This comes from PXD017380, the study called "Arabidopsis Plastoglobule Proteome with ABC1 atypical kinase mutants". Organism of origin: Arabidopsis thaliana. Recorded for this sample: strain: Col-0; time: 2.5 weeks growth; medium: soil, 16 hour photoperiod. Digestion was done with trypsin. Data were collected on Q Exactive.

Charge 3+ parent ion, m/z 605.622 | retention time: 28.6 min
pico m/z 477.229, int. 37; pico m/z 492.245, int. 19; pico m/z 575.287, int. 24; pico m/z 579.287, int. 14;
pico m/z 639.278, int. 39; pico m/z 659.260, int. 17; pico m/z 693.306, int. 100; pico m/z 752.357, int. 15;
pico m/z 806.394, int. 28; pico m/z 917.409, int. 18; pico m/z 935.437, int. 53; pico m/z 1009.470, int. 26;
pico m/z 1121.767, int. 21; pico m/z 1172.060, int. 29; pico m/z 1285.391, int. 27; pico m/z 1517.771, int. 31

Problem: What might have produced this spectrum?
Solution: {"KTFDM(+15.99)IQEISESENK": "99%"}

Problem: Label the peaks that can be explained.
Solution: y4 (477.229), y6 (693.306), y7 (806.394), y8 (935.437), b4 (492.245), b5 (639.278), b6 (752.357), b8 (1009.470), y8-H2O (917.409), b5-CH4SO (575.287)

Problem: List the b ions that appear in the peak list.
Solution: b4, b5, b6 and b8.